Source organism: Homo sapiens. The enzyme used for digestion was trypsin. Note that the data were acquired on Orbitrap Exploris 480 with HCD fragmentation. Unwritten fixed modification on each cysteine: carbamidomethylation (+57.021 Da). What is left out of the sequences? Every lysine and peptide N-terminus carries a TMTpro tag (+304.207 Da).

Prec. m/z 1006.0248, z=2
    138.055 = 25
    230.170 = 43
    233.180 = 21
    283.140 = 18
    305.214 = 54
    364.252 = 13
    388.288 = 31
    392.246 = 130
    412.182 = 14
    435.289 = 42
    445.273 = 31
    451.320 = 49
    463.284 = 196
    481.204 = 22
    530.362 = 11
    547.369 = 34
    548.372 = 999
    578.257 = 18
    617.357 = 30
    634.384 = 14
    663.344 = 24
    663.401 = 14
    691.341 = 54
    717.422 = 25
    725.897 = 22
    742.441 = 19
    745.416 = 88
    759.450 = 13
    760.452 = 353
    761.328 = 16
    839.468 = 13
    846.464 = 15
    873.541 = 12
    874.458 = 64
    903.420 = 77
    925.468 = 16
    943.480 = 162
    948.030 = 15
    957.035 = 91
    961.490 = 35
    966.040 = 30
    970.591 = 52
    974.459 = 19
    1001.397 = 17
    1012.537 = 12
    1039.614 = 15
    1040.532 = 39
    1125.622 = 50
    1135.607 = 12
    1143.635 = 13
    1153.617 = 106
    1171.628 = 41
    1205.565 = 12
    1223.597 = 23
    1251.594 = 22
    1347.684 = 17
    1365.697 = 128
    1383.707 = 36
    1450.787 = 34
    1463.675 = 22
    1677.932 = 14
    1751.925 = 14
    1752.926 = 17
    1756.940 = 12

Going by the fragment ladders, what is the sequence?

The neutral mass calculated from the precursor m/z 1006.0248 and charge 2+ is 2010.035 Da.

y ions in order from the C-terminus, measured from water plus a proton (19.018):
y1 451.320: +432.302 = K(+304.21)
y2 548.372: +97.052 = P
y3 663.401: +115.029 = D
y4 760.452: +97.051 = P
y5 873.541: +113.089 = L/I
y6 970.591: +97.050 = P
Beyond the last y ion, up to the whole peptide (MH+): 1040.45 = a gap (residues unknown)

Stepping through the b ions from the N-terminus, beginning from a proton (1.007):
b1 392.246: +391.239 = S with the terminal +304.21
b2 463.284: +71.038 = A
b4 617.357: +154.073 = a gap consistent with G + P
b5 745.416: +128.059 = Q
b6 874.458: +129.042 = E
b 1251.594: +377.136 = a gap (residues unknown)
b 1463.675: +212.081 = a gap consistent with D + P
From the final b ion to the whole peptide (MH+ minus water): 529.36 = a gap consistent with K(+304.21) + P

Across the two ladders, b 874.458 to the complement of y 970.591: 167.00 = S(+79.97)

Putting the steps together: SA{154.073}QES(ph)PLPDPK. This is not a full sequence. Any L could be I.

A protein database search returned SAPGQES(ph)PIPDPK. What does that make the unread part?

- PG: calculated 154.074, observed 154.073
The whole peptide comes to 2010.032 Da, against 2010.035 measured.

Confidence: 0.99
Identified fragments:
548.372	y2
760.452	y4
463.284	b2
943.480	b7-H3PO4
392.246	b1
1365.697	b11-H3PO4
1153.617	b9-H3PO4
957.035	prec-H3PO4++
745.416	b5
874.458	b6
305.214	cleaved tag
970.591	y6
451.320	y1
435.289	a2
1040.532	b8-H3PO4
1450.787	y11-H3PO4
445.273	b2-H2O
617.357	b4
717.422	a5
1223.597	a9
1251.594	b9
1463.675	b11
725.897	y11-H3PO4++
742.441	y4-H2O
283.140	int(PGQ)
1039.614	y7-H3PO4
846.464	a6
663.401	y3
412.182	int(PGQE)
364.252	a1
873.541	y5
530.362	y2-H2O